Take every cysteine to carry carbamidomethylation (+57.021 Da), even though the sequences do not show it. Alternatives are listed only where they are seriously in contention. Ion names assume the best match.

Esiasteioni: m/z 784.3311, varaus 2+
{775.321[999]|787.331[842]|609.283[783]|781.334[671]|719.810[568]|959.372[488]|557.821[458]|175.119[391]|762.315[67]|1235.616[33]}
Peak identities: [(175.119, "y1 +R"), (609.283, "y5"), (781.334, "y7 +GD"), (719.810, "y13 2+"), (787.331, "b7"), (959.372, "b9 +GD"), (775.321, "precursor-H2O 2+")]
Top candidate: EGNRTNDGDAMTMR - fairly high
PTMs: none | Calculated monoisotopic mass: 1566.6515 Da | Precursor mass error: -2.4 ppm | Explained intensity: 89% | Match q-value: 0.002 | Order taken from the database: G2-D7, G8-D9, A10-M13

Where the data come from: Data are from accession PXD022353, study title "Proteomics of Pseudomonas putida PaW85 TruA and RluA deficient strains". Organism of origin: Pseudomonas putida KT2440. The peptides result from digestion with trypsin. Source instrument: LTQ Orbitrap XL.